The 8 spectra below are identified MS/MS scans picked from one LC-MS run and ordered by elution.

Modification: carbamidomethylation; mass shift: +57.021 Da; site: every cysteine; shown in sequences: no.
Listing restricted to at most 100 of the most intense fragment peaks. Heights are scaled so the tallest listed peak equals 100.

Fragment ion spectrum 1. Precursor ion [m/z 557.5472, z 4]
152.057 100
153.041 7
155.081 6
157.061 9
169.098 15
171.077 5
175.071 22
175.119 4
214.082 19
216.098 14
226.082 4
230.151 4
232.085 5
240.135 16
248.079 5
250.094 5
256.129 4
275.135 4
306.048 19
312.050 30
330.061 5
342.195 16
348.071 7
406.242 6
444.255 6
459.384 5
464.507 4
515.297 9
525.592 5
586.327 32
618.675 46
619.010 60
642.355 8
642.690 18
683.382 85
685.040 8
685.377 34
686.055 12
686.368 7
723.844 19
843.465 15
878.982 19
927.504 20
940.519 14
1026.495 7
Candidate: SSGAAPASTKAETKEKPAAATPR
Confidence in the match: near certain
Residues the ladder does not order: G3-A4, S8-K10, A11-K14, A20-P22
Identified fragments: 157.061 is b2-H2O, 169.098 is internal AP, 175.071 is b2, 175.119 is y1, 214.082 is b3-H2O, 216.098 is internal SGA, 230.151 is internal TK, 240.135 is internal AAP, 256.129 is internal PAS, 342.195 is y7(2+), 406.242 is y8(2+), 444.255 is y4, 515.297 is y5, 586.327 is y6, 618.675 is y18(3+), 619.010 is y18(3+) M+1, 642.355 is y19(3+), 642.690 is y19(3+) M+1, 683.382 is y7, 685.040 is y21(3+), 685.377 is y13(2+), 843.465 is y16(2+), 878.982 is y17(2+), 927.504 is y18(2+), 940.519 is y9

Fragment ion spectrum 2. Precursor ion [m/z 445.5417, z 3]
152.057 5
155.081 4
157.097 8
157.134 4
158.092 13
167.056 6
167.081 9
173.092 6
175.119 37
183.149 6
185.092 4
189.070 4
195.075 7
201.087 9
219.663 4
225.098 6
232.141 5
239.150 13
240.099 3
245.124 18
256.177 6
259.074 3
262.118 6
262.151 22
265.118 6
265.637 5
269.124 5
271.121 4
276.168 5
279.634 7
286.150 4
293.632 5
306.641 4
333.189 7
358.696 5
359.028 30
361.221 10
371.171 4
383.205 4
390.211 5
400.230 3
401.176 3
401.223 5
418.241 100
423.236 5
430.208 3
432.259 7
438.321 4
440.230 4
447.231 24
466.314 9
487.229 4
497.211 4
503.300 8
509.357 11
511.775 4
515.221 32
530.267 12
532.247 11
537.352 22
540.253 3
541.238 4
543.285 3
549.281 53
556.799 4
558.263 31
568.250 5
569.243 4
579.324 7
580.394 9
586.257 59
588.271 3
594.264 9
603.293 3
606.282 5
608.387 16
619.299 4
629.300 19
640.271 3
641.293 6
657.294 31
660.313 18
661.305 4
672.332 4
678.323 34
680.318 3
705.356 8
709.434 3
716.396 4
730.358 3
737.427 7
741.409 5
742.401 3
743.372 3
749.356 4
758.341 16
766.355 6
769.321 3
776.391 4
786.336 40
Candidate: ERDNAAEMGVSR
Confidence in the match: near certain
Residues the ladder does not order: none
Identified fragments: 157.097 is internal GV, 158.092 is y1-NH3, 173.092 is internal AE-CO, 175.119 is y1, 189.070 is internal MG, 201.087 is internal AE, 245.124 is y2-NH3, 262.151 is y2, 269.124 is b2-NH3, 286.150 is b2, 293.632 is b5(2+), 361.221 is y3, 400.230 is y4-H2O, 401.176 is b3, 418.241 is y4, 487.229 is a4, 497.211 is b4-H2O, 515.221 is b4, 549.281 is y5, 558.263 is a5, 568.250 is b5-H2O, 586.257 is b5, 603.293 is y11(2+), 629.300 is a6, 640.271 is b6-NH3, 657.294 is b6, 660.313 is y6-H2O, 678.323 is y6, 749.356 is y7, 758.341 is a7, 786.336 is b7

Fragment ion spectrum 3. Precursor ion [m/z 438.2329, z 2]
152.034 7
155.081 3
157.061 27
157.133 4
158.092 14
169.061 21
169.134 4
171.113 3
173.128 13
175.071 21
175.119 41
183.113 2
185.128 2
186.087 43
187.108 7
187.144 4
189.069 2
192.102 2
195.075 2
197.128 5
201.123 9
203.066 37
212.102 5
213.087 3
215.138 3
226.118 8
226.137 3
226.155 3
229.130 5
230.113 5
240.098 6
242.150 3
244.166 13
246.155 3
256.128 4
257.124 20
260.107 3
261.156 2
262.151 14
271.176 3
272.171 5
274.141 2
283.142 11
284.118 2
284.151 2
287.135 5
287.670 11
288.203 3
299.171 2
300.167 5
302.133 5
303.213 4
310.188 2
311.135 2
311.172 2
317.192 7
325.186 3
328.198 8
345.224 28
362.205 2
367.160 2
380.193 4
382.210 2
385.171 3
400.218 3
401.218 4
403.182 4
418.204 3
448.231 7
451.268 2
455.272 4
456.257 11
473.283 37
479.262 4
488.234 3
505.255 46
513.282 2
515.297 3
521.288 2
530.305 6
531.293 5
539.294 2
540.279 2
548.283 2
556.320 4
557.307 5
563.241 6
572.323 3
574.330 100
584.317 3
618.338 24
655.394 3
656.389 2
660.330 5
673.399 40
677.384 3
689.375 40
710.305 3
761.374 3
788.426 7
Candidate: SDVTQGLR
Confidence in the match: near certain
Residues the ladder does not order: none
Identified fragments: 158.092 is y1-NH3, 171.113 is internal GL, 173.128 is internal VT-CO, 175.071 is a2, 175.119 is y1, 183.113 is internal VT-H2O, 186.087 is internal QG, 201.123 is internal VT, 203.066 is b2, 212.102 is internal TQ-H2O, 230.113 is internal TQ, 271.176 is y2-NH3, 274.141 is a3, 287.135 is internal TQG, 287.670 is y5(2+), 288.203 is y2, 299.171 is internal QGL, 302.133 is b3, 328.198 is y3-NH3, 345.224 is y3, 385.171 is b4-H2O, 400.218 is internal TQGL, 403.182 is b4, 455.272 is y4-H2O, 456.257 is y4-NH3, 473.283 is y4, 556.320 is y5-H2O, 557.307 is y5-NH3, 574.330 is y5, 655.394 is y6-H2O, 673.399 is y6, 788.426 is y7

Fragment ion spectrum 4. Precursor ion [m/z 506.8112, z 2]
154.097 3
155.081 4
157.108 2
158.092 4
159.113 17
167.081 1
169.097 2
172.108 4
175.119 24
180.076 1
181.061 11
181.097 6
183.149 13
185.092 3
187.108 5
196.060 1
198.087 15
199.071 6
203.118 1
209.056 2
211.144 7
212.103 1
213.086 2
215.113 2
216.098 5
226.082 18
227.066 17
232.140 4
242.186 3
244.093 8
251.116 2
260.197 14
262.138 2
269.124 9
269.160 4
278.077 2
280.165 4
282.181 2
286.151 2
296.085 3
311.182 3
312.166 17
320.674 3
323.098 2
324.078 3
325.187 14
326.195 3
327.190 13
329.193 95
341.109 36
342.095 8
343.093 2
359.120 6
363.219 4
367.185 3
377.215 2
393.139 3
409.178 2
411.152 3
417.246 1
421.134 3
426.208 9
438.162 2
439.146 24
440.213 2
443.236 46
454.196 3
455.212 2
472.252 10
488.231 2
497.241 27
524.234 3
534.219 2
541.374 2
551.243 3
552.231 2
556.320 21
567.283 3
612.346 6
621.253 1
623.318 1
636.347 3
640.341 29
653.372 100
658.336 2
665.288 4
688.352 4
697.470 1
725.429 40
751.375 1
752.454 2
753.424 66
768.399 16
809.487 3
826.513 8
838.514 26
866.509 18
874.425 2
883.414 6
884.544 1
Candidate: SVERPAIIK
Confidence in the match: near certain
Residues the ladder does not order: S1-V2, P5-A6
Identified fragments: 159.113 is a2, 169.097 is b2-H2O, 187.108 is b2, 242.186 is y2-H2O, 260.197 is y2, 282.181 is internal PAI, 320.674 is b6(2+), 377.215 is b7(2+), 472.252 is b4, 541.374 is y5, 612.346 is a6, 623.318 is b6-NH3, 640.341 is b6, 697.470 is y6, 725.429 is a7, 753.424 is b7, 809.487 is y7-NH3, 826.513 is y7, 838.514 is a8, 866.509 is b8
Likely co-fragmented peptide: QDDPLNPGR/2 at m/z 506.25, with 175.119 is y1, 232.140 is y2, 244.093 is b2, 329.193 is y3, 359.120 is b3, 443.236 is y4, 556.320 is y5, 653.372 is y6, 768.399 is y7

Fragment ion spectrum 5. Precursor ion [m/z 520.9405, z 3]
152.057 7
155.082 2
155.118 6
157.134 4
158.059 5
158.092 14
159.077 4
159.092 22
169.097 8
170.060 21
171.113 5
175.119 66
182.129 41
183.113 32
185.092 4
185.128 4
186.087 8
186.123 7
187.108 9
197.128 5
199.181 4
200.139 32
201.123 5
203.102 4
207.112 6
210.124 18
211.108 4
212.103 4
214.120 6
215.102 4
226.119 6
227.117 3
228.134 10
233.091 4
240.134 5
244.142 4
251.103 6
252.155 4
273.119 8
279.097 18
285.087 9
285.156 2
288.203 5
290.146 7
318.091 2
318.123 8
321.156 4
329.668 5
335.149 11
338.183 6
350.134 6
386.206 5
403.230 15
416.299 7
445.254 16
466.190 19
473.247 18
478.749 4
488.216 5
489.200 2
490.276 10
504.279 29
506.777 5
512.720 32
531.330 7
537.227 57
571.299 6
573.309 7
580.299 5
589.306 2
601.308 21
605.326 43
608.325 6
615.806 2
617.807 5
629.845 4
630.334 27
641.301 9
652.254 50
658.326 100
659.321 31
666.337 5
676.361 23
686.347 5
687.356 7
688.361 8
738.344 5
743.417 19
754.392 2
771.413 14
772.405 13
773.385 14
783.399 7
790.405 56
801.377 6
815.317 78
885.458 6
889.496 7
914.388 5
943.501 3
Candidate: SRASAQGINATTLDR
Confidence in the match: near certain
Residues the ladder does not order: S1-R2, S4-A5
Identified fragments: 158.092 is b3(2+), 175.119 is y1, 227.117 is b2-NH3, 244.142 is b2, 273.119 is y2-NH3, 285.156 is internal GIN, 290.146 is y2, 321.156 is b7-NH3(2+), 329.668 is b7(2+), 386.206 is b8(2+), 403.230 is y3, 445.254 is a5, 473.247 is b5, 478.749 is b10(2+), 504.279 is y4, 571.299 is y11-H2O(2+), 573.309 is a6, 601.308 is b6, 605.326 is y5, 630.334 is a7, 641.301 is b7-NH3, 658.326 is b7, 676.361 is y6, 743.417 is a8, 754.392 is b8-NH3, 771.413 is b8, 773.385 is y7-NH3, 790.405 is y7, 885.458 is b9
Likely co-fragmented peptide: QVYDAMCR/2 at m/z 521.73, with 228.134 is b2, 335.149 is y2, 466.190 is y3, 537.227 is y4, 652.254 is y5, 815.317 is y6, 914.388 is y7

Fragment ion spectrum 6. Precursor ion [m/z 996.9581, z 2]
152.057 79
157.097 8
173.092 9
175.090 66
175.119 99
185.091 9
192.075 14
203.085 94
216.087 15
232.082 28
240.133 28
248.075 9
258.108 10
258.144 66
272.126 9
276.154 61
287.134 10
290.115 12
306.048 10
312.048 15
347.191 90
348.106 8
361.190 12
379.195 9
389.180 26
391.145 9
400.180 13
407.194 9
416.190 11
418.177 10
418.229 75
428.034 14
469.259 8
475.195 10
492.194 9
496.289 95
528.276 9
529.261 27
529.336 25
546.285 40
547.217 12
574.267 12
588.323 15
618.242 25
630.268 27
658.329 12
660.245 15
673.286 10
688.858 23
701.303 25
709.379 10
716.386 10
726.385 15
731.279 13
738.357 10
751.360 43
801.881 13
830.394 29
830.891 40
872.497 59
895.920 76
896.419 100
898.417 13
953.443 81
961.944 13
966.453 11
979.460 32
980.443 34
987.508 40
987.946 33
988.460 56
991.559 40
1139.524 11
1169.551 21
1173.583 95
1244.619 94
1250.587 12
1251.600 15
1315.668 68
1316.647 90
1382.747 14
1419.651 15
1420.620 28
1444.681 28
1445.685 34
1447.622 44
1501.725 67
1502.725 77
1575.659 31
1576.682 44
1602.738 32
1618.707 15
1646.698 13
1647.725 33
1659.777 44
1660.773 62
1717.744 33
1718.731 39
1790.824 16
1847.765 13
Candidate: AMMGTGEAAGEDRAVQAAEK
Confidence in the match: near certain
Residues the ladder does not order: A1-M2, G10-E11, A14-V15, E19-K20
Identified fragments: 175.090 is a2, 203.085 is b2, 258.108 is internal GEA, 258.144 is y2-H2O, 276.154 is y2, 290.115 is internal MGT, 347.191 is y3, 391.145 is b4, 400.180 is internal QAAE, 418.229 is y4, 492.194 is b5, 528.276 is y5-H2O, 529.261 is y5-NH3, 546.285 is y5, 630.268 is b13-H2O(2+), 658.329 is y13(2+), 660.245 is b7-H2O, 716.386 is y7, 731.279 is b8-H2O, 751.360 is y15(2+), 801.881 is y16(2+), 830.394 is y17(2+), 830.891 is y17(2+) M+1, 872.497 is y8, 895.920 is y18(2+), 896.419 is y18(2+) M+1, 987.508 is y9, 987.946 is precursor-H2O(2+), 988.460 is precursor-NH3(2+), 1173.583 is y11, 1244.619 is y12, 1315.668 is y13, 1444.681 is y14, 1445.685 is y14 M+1, 1447.622 is b15, 1501.725 is y15, 1502.725 is y15 M+1, 1575.659 is b16, 1602.738 is y16, 1646.698 is b17, 1659.777 is y17, 1660.773 is y17 M+1, 1717.744 is b18, 1790.824 is y18

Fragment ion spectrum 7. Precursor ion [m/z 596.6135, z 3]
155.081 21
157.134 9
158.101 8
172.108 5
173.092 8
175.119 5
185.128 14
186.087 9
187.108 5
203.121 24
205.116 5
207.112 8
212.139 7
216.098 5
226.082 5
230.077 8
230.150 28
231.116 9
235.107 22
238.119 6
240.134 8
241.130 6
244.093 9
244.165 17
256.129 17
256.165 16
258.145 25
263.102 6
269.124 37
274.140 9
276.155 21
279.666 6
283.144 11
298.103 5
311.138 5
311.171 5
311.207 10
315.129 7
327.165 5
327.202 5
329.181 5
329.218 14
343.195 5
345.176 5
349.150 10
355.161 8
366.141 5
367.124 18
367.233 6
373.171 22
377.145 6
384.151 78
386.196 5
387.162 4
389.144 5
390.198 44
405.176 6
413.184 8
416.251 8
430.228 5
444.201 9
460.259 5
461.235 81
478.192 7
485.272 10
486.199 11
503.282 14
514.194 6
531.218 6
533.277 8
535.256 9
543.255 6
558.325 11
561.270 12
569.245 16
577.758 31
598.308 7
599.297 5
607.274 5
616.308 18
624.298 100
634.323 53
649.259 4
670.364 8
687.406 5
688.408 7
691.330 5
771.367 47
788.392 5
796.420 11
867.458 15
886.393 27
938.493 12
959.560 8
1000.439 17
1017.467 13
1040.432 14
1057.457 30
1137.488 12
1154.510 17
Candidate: TKVSSMPGNDFYANEK
Confidence in the match: near certain
Residues the ladder does not order: T1-K2, E15-K16
Identified fragments: 155.081 is internal PG, 186.087 is internal AN, 187.108 is internal VS, 207.112 is internal YA-CO, 212.139 is b2-H2O, 216.098 is internal NE-CO, 226.082 is internal NE-H2O, 230.077 is internal ND, 230.150 is b2, 235.107 is internal YA, 244.093 is internal NE, 256.129 is internal VSS-H2O, 258.145 is y2-H2O, 263.102 is internal DF, 269.124 is internal PGN, 274.140 is internal VSS, 276.155 is y2, 283.144 is internal FY-CO, 311.138 is internal FY, 311.207 is b3-H2O, 315.129 is internal ANE, 329.218 is b3, 349.150 is internal YAN, 373.171 is y3-NH3, 377.145 is internal NDF, 384.151 is internal PGND, 390.198 is y3, 416.251 is b4, 461.235 is y4, 478.192 is internal YANE, 485.272 is b5-H2O, 503.282 is b5, 531.218 is internal PGNDF, 569.245 is y10-NH3(2+), 577.758 is y10(2+), 607.274 is y5-NH3, 616.308 is b6-H2O, 624.298 is y5, 634.323 is b6, 771.367 is y6, 788.392 is b8, 886.393 is y7, 1000.439 is y8, 1017.467 is b10, 1040.432 is y9-NH3, 1057.457 is y9, 1137.488 is y10-NH3, 1154.510 is y10

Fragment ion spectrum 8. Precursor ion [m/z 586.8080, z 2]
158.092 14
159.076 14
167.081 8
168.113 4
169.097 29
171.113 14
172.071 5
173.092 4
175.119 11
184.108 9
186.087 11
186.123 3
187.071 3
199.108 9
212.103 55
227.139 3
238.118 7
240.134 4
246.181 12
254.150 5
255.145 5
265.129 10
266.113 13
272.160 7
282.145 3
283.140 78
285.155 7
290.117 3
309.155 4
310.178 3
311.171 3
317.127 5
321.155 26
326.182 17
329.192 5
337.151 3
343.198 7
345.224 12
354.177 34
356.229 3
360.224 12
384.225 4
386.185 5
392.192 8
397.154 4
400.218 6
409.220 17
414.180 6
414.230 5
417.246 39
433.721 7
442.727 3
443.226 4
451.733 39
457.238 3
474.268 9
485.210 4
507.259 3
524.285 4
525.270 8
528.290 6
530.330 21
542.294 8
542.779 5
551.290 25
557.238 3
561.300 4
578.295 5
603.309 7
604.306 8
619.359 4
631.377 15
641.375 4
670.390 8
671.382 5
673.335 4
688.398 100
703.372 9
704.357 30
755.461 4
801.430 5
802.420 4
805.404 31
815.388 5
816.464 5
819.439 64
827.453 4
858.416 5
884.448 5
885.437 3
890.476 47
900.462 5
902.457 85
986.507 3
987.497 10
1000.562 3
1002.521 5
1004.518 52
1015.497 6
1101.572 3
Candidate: APNAMGTLGNVK
Confidence in the match: near certain
Residues the ladder does not order: V11-K12
Identified fragments: 158.092 is internal NA-CO, 169.097 is b2, 171.113 is internal LG, 172.071 is internal GN, 184.108 is internal PN-CO, 186.087 is internal NA, 212.103 is internal PN, 246.181 is y2, 255.145 is a3, 265.129 is b3-H2O, 266.113 is b3-NH3, 283.140 is b3, 285.155 is internal LGN, 290.117 is internal MGT, 317.127 is internal NAM, 326.182 is a4, 337.151 is b4-NH3, 343.198 is y3-NH3, 354.177 is b4, 360.224 is y3, 384.225 is internal LGNV, 400.218 is y4-NH3, 414.180 is internal PNAM, 417.246 is y4, 530.330 is y5, 542.779 is y11-NH3(2+), 551.290 is y11(2+), 578.295 is precursor-NH3(2+), 631.377 is y6, 670.390 is y7-H2O, 688.398 is y7, 801.430 is y8-H2O, 802.420 is y8-NH3, 819.439 is y8, 890.476 is y9, 986.507 is y10-H2O, 987.497 is y10-NH3, 1004.518 is y10, 1101.572 is y11
Likely co-fragmented peptide: TGLPTTEEGLR/2 at m/z 587.31, with 159.076 is b2, 175.119 is y1, 272.160 is b3, 345.224 is y3, 474.268 is y4, 603.309 is y5, 704.357 is y6, 805.404 is y7, 902.457 is y8

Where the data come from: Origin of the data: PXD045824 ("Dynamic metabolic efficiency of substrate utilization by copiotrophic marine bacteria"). The study's record names Alteromonas macleodii and Ruegeria pomeroyi DSS-3. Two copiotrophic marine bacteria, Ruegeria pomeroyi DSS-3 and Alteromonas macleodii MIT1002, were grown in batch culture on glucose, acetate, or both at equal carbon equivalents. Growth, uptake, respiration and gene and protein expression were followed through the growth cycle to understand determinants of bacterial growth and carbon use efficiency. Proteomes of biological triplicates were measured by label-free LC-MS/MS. Sample conditions: strain: DSS-3; material: cells; medium: glucose + acetate. Proteolytic enzyme: trypsin. Instrument used: Orbitrap Fusion.